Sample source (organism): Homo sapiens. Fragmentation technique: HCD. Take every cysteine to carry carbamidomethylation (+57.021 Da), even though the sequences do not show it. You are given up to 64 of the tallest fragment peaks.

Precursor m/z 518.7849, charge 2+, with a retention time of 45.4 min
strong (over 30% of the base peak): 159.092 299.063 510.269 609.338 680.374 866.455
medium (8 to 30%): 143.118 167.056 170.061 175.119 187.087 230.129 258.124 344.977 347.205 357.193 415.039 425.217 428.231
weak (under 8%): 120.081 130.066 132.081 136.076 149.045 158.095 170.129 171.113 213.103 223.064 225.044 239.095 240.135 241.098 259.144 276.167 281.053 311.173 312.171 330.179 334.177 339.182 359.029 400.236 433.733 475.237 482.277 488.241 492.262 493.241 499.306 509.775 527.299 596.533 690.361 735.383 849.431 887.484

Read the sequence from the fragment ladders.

The precursor at m/z 518.7849 with charge 2+ has a neutral mass of 1035.555 Da.

We read the y series from the C-terminus, starting from water plus a proton (19.018):
y1 175.119: +156.101 = R
y2 276.167: +101.048 = T
y3 347.205: +71.038 = A
y4 510.269: +163.064 = Y
y5 609.338: +99.069 = V
y6 680.374: +71.036 = A
y7 866.455: +186.081 = W
Interval from the last y ion to the full peptide (MH+): 170.11 = a gap that may be A + V, or G + L/I (this step gives no order)

b ions read from the N-terminal end; the starting point is a proton (1.007):
b2 171.113: +170.106 = a gap that may be A + V, or G + L/I (this step gives no order)
b3 357.193: +186.080 = W
b4 428.231: +71.038 = A
b5 527.299: +99.068 = V
b6 690.361: +163.062 = Y
Remaining mass between the last b ion and MH+ - H2O: 328.19 = a gap, not read here

So far the sequence reads {170.106}WAVYATR, with masses in place of the unread parts.

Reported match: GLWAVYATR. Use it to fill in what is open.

170.106 Da is GL, whose residues add up to 170.106.
Calculated mass 1035.550 Da; observed 1035.555 Da.

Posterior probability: 99%
Marked peaks: 680.374 -> y6+ | 159.092 -> imm(W) | 609.338 -> y5+ | 510.269 -> y4+ | 866.455 -> y7+ | 143.118 -> a2+ | 357.193 -> b3+ | 425.217 -> y7-NH3++ | 258.124 -> int. WA | 428.231 -> b4+ | 347.205 -> y3+ | 175.119 -> y1+ | 230.129 -> int. WA-CO | 171.113 -> b2+ | 493.241 -> y4-NH3+ | 276.167 -> y2+ | 136.076 -> imm(Y) | 259.144 -> y2-NH3+ | 849.431 -> y7-NH3+ | 527.299 -> b5+ | 158.095 -> y1-NH3+ | 400.236 -> a4+ | 330.179 -> y3-NH3+ | 509.775 -> precursor-H2O++ | 339.182 -> b3-H2O+ | 334.177 -> int. AVY | 433.733 -> y7++ | 499.306 -> a5+ | 690.361 -> b6+ | 492.262 -> y4-H2O+